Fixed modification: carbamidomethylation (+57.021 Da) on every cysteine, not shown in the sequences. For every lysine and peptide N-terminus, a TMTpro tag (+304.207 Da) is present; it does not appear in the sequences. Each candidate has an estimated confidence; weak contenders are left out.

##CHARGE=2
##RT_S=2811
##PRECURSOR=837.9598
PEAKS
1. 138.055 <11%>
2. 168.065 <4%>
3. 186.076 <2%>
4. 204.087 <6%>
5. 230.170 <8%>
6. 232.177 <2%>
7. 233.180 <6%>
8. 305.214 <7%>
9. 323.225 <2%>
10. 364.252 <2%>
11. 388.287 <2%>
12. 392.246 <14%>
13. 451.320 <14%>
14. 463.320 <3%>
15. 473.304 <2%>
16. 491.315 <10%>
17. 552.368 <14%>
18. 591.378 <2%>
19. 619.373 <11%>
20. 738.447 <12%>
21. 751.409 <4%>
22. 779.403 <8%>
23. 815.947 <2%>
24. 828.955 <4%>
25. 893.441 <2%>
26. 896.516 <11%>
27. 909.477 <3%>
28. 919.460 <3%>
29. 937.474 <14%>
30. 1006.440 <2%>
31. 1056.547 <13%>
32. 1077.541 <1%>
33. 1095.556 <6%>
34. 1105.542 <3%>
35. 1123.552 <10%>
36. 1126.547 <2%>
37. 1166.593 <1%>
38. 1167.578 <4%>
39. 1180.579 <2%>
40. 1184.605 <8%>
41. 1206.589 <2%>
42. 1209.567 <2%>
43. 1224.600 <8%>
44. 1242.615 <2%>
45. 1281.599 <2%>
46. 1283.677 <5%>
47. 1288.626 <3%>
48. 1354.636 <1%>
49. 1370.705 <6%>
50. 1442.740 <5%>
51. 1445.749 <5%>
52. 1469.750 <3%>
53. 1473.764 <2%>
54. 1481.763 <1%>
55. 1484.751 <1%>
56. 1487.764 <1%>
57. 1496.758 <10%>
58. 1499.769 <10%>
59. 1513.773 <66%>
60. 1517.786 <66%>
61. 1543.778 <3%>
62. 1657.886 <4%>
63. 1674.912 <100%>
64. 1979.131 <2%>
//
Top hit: SVQCGTWTK
Conf.: high
Alternative assignments: none close
Mods: only the fixed ones
Molecular formula: C61[13C]14H121N15[15N]4O21S
Monoisotopic mass: 1673.9056 Da
Intensity explained: 55%
Backbone bonds with an ion: 7 of 8
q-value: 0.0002
Organism: Rattus norvegicus
Measured neutral mass: 1673.905 Da
Order not fixed by the main ion series: G5-T6
Identified fragments:
- 1674.912: precursor
- 392.246: b1
- 451.320: y1
- 937.474: b6
- 552.368: y2
- 1056.547: y6
- 738.447: y3
- 619.373: b3
- 896.516: y5
- 491.315: b2
- 1123.552: b7
- 1224.600: b8
- 1184.605: y7
- 779.403: b4
- 305.214: intact tag
- 1095.556: a7
- 1283.677: y8
- 828.955: precursor-H2O^2+
- 751.409: a4
- 1167.578: y7-NH3
- 919.460: b6-H2O
- 463.320: a2
- 909.477: a6
- 1105.542: b7-H2O
- 591.378: a3
- 473.304: b2-H2O
- 364.252: a1
- 1206.589: b8-H2O
- 1166.593: y7-H2O

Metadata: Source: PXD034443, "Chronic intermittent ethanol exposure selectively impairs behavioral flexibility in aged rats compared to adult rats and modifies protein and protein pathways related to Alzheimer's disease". Species: Rattus norvegicus. Sample conditions: material: hippocampus; time: aged (70 weeks old at start); tmt mix: ethanol gavage and water gavage rats; fraction: 10. Enzymatic digestion was performed using trypsin. Run on Q Exactive HF.